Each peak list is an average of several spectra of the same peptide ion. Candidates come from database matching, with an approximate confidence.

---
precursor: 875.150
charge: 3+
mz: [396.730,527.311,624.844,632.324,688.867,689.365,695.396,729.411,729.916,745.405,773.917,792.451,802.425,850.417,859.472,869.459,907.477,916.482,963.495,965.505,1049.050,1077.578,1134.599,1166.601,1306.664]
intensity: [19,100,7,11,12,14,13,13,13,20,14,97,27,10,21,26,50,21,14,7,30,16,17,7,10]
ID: KDALVPPPSSSSPLLGGIDPPPPSGIK
Certainty: probable
Could also be: -
Explained intensity: 87% | Order not shown by the fragments: K1-V5, P6-S12, P21-K27
Marked peaks: y7 = 695.396 | y8 = 792.451 | y8++ = 396.730 | y9 = 907.477 | y11 = 1077.578 | y12 = 1134.599 | y15++ = 729.411 | y22++ = 1049.050 | b5 = 527.311 | b13++ = 632.324 | b14++ = 688.867 | b15++ = 745.405 | b16++ = 773.917 | b17++ = 802.425 | b19++ = 916.482 | p-NH3+++ = 869.459 | b14++ isotope = 689.365 | y15++ isotope = 729.916

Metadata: Sample organism: Zea mays. Fragmentation: CID.